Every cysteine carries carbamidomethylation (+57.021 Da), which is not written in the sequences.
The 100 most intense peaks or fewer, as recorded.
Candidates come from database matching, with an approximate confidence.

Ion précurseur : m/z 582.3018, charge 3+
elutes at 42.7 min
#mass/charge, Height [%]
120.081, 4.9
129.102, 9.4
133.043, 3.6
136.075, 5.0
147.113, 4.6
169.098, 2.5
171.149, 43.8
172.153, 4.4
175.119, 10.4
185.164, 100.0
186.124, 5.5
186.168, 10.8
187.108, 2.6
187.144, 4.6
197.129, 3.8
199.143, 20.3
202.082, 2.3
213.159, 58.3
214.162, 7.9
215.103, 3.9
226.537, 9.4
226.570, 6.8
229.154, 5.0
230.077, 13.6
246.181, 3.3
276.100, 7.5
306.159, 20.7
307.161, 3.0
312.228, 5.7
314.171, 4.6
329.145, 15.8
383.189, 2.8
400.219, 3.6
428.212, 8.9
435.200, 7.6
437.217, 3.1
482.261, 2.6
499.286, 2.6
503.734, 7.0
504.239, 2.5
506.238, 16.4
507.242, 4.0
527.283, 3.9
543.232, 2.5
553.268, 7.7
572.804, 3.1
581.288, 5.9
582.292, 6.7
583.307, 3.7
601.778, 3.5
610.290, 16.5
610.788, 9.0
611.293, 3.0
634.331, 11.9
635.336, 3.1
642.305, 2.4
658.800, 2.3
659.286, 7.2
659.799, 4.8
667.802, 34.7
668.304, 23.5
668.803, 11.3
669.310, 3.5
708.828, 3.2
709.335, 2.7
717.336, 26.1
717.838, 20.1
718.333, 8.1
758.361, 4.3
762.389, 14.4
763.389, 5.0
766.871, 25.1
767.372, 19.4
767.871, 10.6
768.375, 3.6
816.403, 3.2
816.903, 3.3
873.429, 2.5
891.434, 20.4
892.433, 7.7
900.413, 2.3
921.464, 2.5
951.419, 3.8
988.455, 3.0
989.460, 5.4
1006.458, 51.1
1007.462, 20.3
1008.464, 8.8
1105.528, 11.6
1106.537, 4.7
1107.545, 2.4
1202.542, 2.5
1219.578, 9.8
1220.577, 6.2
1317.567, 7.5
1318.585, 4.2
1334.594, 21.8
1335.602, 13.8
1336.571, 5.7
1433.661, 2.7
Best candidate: IVVVDNVDEQKAEMR [99%]
Formula: C73H125N21O26S | Theoretical neutral mass: 1743.8825 Da | Matched intensity: 85% | Bond coverage: 14 of 14 | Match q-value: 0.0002 | Taxon: Fervidobacterium changbaicum
Matched peaks: int VV-CO 171.15, int VV-CO isotope 172.15, y1 175.12, a2 185.16, a2 isotope 186.17, int VD-CO 187.11, int VV 199.14, int DN-CO 202.08, b2 213.16, b2 isotope 214.16, int VD 215.10, int DN 230.08, y2 306.16, y2 isotope 307.16, b3 312.23, int VVD 314.17, int VDN 329.15, int VVDN 428.21, y3 435.20, y7-H2O^2+ 437.22, y8^2+ 503.73, y8^2+ isotope 504.24, y4 506.24, y4 isotope 507.24, y9^2+ 553.27, y10-NH3^2+ 601.78, y10^2+ 610.29, y10^2+ isotope 610.79, y10^2+ 2nd isotope 611.29, y5 634.33, y5 isotope 635.34, y11-H2O^2+ 658.80, y11-NH3^2+ 659.29, y11^2+ 667.80, y11^2+ isotope 668.30, y11^2+ 2nd isotope 668.80, y11^2+ 3rd isotope 669.31, y12-NH3^2+ 708.83, y12-NH3^2+ isotope 709.34, y12^2+ 717.34, y12^2+ isotope 717.84, y13-NH3^2+ 758.36, y6 762.39, y6 isotope 763.39, y13^2+ 766.87, y13^2+ isotope 767.37, y13^2+ 2nd isotope 767.87, y13^2+ 3rd isotope 768.38, y14^2+ 816.40, y14^2+ isotope 816.90, y7-H2O 873.43, y7 891.43, y7 isotope 892.43, y8-H2O 988.46, y8 1006.46, y8 isotope 1007.46, y8 2nd isotope 1008.46, y9 1105.53, y9 isotope 1106.54, y9 2nd isotope 1107.55, y10-NH3 1202.54, y10 1219.58, y10 isotope 1220.58, y11-NH3 1317.57, y11 1334.59, y11 isotope 1335.60, y12 1433.66

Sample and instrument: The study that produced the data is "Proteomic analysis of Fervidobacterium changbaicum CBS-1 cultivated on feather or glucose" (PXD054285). The sample was obtained from Fervidobacterium changbaicum. Protease: trypsin. Instrument used: Orbitrap Exploris 480.